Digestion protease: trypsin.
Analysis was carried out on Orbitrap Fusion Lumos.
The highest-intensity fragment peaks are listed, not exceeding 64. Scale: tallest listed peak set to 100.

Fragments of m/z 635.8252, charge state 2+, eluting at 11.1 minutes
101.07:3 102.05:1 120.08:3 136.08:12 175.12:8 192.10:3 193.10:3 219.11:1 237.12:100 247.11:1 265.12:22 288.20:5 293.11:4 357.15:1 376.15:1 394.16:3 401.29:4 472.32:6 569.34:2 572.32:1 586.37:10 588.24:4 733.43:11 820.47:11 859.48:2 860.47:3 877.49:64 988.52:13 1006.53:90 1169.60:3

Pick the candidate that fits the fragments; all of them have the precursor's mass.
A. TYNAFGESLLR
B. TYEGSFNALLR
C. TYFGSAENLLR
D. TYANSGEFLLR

Candidate B, TYEGSFNALLR.

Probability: 0.99
Peak labels:
| m/z | ion |
|---|---|
| 175.12 | y1 |
| 288.20 | y2 |
| 401.29 | y3 |
| 472.32 | y4 |
| 586.37 | y5 |
| 733.43 | y6 |
| 820.47 | y7 |
| 877.49 | y8 |
| 1006.53 | y9 |
| 1169.60 | y10 |
| 265.12 | b2 |
| 394.16 | b3 |
| 569.34 | y5-NH3 |
| 859.48 | y8-H2O |
| 860.47 | y8-NH3 |
| 988.52 | y9-H2O |
| 247.11 | b2-H2O |
| 376.15 | b3-H2O |
| 237.12 | a2 |
| 293.11 | internal YE |
| 102.05 | Imm-E |
| 120.08 | Imm-F |
| 136.08 | Imm-Y |